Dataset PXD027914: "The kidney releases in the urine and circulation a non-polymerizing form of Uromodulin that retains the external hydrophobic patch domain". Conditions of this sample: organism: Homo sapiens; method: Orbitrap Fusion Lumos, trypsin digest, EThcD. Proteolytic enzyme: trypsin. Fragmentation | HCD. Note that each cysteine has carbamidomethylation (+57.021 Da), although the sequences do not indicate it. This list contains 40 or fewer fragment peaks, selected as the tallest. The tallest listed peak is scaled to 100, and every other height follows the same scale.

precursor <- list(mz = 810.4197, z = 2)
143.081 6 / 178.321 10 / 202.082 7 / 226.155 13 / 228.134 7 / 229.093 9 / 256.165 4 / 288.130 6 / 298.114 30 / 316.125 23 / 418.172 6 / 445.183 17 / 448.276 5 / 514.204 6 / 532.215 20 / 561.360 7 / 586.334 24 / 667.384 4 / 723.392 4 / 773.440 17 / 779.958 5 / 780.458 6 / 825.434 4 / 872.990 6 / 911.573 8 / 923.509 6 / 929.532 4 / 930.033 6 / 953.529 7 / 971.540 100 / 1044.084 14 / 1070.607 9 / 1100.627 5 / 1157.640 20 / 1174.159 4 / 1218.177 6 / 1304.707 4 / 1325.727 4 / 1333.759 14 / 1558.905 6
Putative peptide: [Carbamyl]-ANSFSVPTPDLSTLK
Confidence: 90%
Modified residues: carbamylation on the N-terminus
Formula: C71H114N18O25
Monoisotopic mass: 1618.8203 Da
Mass error: +2.8 ppm
Explained intensity: 61%
Backbone bonds with an ion: 8 of 14
Observed mass: 1618.825 Da
Fragment annotation: 448.28 (y4), 561.36 (y5), 773.44 (y7), 971.54 (y9), 1070.61 (y10), 1157.64 (y11), 1304.71 (y12), 229.09 (b2), 316.13 (b3), 953.53 (y9-H2O), 298.11 (b3-H2O), 445.18 (b4-H2O), 532.22 (b5-H2O), 288.13 (a3), 202.08 (int(NS))